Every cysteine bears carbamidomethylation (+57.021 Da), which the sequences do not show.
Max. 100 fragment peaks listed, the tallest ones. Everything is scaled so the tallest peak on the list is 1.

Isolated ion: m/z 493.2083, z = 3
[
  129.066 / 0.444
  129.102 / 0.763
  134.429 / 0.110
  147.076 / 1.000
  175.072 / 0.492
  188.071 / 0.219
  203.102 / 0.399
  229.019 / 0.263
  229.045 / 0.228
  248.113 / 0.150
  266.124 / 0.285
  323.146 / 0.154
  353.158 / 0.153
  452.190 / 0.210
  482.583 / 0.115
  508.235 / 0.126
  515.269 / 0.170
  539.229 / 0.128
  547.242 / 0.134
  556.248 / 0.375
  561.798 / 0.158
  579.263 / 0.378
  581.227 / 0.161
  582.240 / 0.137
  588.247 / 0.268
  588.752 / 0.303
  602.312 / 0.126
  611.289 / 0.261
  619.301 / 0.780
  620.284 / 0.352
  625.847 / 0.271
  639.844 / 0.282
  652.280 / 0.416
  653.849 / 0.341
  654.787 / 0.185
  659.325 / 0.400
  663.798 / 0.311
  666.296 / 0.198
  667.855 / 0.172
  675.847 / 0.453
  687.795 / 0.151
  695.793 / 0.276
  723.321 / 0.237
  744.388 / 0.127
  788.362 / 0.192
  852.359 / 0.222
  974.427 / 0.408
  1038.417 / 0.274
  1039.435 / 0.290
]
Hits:
* SSGAHGEEGSARM[Oxidation]W - 98%
Formula: C59H88N20O23S
Precursor mass error: -1.4 ppm
Matched intensity: 47%
Backbone bonds with an ion: 9 of 13
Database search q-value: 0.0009
Protein's organism: Homo sapiens
Precursor neutral mass: 1476.603 Da
Cleavage: one end was not made by the enzyme
Peak identities: 147.076 -> a2; 175.072 -> b2; 266.124 -> internal-GAH; 323.146 -> internal-GAHG; 353.158 -> y6-H2O++; 508.235 -> y3; 515.269 -> y4-CH4SO; 556.248 -> y10-CH4SO++; 579.263 -> y4; 588.247 -> y10++; 588.752 -> y10++ isotope; 652.280 -> y12++; 659.325 -> y6-CH4SO; 663.798 -> y13-CH4SO++; 666.296 -> y5; 695.793 -> y13++; 723.321 -> y6; 788.362 -> y7-CH4SO; 852.359 -> y7; 974.427 -> y9-CH4SO; 1038.417 -> y9

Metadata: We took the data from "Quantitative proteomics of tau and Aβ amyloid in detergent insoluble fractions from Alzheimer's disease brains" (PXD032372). Sample organism: Homo sapiens. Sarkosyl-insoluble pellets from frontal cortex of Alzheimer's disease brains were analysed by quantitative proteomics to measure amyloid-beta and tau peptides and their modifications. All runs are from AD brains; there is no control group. Protease for the digest: Lys-N. Precursors were fragmented using HCD; instrument: Orbitrap Eclipse.